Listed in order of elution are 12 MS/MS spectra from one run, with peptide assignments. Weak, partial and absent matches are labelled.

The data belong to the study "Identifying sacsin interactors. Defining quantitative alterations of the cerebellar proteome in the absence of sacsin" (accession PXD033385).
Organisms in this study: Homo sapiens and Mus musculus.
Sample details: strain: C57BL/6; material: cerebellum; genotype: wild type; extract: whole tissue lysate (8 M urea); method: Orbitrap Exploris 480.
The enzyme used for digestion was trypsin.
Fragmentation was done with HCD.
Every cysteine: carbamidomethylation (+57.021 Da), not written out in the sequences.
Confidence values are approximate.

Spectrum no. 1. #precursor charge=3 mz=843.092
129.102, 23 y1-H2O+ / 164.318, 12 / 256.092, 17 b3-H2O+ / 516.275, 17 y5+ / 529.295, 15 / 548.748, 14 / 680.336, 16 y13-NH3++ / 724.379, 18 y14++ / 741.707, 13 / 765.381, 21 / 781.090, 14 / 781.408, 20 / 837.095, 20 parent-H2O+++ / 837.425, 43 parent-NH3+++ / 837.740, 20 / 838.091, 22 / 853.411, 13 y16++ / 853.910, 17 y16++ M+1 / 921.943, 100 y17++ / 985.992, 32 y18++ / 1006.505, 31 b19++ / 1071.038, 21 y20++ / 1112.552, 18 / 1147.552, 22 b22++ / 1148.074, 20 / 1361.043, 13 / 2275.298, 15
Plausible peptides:
- GESLGIKHEEAPGHRPTTNPNASK [90%]
PTMs: none
Molecular formula: C106H171N35O37
Share of listed intensity explained: 64%
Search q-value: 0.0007

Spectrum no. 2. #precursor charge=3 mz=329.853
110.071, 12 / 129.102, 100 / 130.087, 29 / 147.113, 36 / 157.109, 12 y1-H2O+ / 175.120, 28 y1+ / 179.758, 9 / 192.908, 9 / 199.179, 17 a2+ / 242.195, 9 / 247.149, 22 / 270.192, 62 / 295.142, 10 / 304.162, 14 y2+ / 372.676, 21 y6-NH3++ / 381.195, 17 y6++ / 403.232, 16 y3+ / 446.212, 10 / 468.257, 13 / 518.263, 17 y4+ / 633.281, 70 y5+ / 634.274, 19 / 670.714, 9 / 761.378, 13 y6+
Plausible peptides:
- LIKDDVER [99%]
PTMs: none
Molecular formula: C42H74N12O15
Share of listed intensity explained: 39%
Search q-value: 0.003
Protein's organism: Mus musculus

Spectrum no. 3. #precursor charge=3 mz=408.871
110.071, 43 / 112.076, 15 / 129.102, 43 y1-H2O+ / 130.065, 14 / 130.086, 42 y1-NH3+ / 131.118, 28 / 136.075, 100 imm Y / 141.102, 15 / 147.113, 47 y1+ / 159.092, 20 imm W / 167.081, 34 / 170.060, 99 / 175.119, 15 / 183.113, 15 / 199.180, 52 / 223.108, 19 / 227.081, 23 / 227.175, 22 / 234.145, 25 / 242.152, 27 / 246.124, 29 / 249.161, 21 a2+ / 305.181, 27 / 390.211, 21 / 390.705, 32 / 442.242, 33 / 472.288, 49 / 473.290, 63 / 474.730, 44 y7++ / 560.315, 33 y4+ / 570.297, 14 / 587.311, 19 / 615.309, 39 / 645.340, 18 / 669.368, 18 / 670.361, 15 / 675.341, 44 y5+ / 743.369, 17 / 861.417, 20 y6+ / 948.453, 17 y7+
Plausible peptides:
- LYSWDQREK [99%]
PTMs: none
Molecular formula: C55H81N15O17
Share of listed intensity explained: 34%
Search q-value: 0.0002
Protein's organism: Mus musculus

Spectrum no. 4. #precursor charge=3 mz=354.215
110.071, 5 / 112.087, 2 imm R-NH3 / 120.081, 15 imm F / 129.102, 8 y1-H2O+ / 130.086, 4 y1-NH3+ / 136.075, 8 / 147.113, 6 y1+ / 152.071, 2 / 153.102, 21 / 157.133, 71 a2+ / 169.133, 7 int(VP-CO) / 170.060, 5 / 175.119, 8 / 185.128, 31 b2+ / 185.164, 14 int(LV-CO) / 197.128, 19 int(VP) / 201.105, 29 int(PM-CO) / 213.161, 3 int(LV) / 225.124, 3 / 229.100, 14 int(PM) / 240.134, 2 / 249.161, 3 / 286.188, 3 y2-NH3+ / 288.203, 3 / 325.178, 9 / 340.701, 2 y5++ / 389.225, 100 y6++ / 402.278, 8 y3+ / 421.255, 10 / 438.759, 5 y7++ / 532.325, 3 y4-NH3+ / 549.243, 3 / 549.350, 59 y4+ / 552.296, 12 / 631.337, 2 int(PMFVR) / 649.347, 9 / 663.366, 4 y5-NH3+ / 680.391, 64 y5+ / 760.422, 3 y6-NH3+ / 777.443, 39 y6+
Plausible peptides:
- ALVPMFVRK [99%]
PTMs: none
Molecular formula: C50H85N13O10S
Share of listed intensity explained: 83%
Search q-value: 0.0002

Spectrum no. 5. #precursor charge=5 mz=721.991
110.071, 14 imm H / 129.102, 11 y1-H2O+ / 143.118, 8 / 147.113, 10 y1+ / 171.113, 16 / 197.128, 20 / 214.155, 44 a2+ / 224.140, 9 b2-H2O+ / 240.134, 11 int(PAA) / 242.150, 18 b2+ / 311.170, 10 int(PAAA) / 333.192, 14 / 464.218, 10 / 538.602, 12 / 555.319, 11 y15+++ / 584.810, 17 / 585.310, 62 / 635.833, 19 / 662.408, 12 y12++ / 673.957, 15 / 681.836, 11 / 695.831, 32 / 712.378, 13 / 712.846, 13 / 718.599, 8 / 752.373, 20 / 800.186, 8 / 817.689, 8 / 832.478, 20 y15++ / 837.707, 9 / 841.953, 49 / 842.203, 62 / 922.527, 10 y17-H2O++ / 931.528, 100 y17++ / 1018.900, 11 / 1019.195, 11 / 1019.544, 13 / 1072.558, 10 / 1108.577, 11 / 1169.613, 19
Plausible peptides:
- QLPAAAPDKTEVTGDHIPTPQDLPQRKPSLVASK [60%]

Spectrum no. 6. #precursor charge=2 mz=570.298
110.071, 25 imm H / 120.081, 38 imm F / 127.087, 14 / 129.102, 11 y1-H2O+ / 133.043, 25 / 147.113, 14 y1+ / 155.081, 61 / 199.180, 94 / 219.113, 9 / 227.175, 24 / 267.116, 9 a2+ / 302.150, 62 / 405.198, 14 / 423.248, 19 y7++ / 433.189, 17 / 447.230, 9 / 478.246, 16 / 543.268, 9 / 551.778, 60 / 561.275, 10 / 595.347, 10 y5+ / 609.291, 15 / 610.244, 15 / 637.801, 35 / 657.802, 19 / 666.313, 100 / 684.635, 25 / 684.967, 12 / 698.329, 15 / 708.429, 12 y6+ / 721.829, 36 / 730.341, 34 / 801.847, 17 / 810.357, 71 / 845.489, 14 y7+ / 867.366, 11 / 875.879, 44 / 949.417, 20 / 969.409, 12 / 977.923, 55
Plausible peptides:
- YMHLFSTIK [90%]
PTMs: none
Molecular formula: C54H82N12O13S
Share of listed intensity explained: 14%
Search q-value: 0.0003

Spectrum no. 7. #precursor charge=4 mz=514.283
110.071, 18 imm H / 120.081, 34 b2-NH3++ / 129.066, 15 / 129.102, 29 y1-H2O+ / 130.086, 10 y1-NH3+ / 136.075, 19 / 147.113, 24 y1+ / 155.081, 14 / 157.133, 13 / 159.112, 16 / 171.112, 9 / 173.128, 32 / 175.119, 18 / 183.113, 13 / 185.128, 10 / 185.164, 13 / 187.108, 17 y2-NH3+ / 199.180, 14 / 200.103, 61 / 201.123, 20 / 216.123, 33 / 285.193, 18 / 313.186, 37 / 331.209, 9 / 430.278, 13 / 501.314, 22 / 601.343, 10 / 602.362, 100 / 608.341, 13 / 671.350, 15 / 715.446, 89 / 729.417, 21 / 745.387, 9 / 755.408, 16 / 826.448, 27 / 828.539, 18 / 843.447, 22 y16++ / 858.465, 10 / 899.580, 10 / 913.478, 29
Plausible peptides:
- VRLAELLLEHDAHPNAAGK [60%]
Further peaks fit a co-eluting peptide: GAALITAVGVR, charge 2, m/z 514.32; its peaks: b2+ 129.066, y1+ 175.119, b3+ 200.103, b4+ 313.186, y3+ 331.209, y4+ 430.278, y5+ 501.314, y6+ 602.362, y7+ 715.446

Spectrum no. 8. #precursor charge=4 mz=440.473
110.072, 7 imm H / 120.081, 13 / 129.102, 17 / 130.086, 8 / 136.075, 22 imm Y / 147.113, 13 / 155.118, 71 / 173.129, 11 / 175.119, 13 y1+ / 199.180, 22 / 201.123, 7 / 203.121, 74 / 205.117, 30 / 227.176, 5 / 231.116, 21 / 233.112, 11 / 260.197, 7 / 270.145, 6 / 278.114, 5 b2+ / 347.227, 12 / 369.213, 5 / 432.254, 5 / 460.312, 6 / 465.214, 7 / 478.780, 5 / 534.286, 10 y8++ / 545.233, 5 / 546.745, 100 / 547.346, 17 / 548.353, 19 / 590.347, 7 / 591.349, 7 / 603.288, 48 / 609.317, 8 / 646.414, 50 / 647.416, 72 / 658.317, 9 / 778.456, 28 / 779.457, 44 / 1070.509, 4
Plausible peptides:
- YNLATEEIERDLHR [60%]

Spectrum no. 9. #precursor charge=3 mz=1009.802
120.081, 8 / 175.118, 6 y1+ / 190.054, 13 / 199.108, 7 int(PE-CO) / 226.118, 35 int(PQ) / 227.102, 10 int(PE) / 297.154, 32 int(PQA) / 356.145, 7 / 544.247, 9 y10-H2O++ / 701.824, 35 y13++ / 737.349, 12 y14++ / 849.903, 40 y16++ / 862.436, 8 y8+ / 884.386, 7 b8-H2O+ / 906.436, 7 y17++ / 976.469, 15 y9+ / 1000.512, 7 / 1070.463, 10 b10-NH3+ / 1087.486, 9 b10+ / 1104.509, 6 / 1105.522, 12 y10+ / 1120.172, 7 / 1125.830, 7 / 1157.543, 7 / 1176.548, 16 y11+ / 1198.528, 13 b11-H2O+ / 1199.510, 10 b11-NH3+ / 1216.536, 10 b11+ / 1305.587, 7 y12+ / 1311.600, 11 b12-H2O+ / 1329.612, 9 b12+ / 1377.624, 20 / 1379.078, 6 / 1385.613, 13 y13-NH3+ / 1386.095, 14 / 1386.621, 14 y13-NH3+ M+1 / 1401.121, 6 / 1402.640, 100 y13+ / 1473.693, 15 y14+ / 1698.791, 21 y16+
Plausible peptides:
- QISIDESENAELPQAPEAENSTEGEALR [90%]
PTMs: none
Molecular formula: C124H199N35O53
Share of listed intensity explained: 82%
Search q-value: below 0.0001
Protein's organism: Mus musculus

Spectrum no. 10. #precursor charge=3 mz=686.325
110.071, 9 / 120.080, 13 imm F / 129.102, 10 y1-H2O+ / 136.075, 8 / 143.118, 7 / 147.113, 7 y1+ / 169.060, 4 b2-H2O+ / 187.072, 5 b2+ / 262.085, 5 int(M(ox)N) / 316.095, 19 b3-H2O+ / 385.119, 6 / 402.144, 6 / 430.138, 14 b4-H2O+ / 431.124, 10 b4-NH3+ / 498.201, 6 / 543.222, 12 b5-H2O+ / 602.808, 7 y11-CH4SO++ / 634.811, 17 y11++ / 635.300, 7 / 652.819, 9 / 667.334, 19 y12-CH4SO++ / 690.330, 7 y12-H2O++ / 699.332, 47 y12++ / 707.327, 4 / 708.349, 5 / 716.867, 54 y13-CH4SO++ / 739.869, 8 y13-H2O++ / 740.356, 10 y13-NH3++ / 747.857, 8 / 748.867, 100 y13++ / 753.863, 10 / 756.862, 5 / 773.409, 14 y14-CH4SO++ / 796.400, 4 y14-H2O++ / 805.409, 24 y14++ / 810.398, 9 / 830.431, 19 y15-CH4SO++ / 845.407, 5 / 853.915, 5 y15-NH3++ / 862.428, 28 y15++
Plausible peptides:
- EGM(ox)NIVEAM(ox)ERFGSRNGK [90%]
PTMs: oxidation on M3 and oxidation on M9
Molecular formula: C83H137N27O30S2
Share of listed intensity explained: 82%
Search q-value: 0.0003

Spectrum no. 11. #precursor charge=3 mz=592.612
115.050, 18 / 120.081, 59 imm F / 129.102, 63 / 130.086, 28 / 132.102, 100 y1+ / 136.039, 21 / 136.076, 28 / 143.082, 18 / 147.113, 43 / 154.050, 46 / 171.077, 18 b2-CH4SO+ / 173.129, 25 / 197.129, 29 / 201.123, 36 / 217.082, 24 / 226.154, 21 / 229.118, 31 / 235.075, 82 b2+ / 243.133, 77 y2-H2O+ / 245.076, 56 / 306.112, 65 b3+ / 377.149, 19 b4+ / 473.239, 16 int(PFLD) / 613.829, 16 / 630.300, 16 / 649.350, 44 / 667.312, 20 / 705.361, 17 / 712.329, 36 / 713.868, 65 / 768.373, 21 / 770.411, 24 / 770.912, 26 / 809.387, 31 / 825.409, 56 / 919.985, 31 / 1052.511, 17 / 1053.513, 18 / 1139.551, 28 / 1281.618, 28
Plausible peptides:
- SM(ox)AASGNLGHTPFLDEL [90%]
PTMs: oxidation on M2
Molecular formula: C76H118N20O27S
Share of listed intensity explained: 31%
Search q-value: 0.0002
Protein's organism: Mus musculus

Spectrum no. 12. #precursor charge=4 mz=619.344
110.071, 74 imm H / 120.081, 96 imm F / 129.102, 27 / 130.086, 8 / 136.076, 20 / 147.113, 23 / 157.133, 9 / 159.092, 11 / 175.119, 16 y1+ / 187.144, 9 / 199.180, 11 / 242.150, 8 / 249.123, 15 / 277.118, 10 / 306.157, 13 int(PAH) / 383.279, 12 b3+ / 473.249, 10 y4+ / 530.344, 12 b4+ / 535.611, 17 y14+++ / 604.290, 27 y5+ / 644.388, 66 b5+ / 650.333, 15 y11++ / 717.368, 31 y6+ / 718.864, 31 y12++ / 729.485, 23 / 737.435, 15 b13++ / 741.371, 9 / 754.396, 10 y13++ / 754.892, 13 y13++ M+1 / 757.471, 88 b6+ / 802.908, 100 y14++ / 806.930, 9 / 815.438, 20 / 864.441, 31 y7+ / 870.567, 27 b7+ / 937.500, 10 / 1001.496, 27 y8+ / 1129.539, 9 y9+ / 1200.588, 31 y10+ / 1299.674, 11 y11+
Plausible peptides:
- RILFNLLPAHVAQHFLMSNPR [99%]
PTMs: none
Molecular formula: C114H180N34O26S
Share of listed intensity explained: 78%
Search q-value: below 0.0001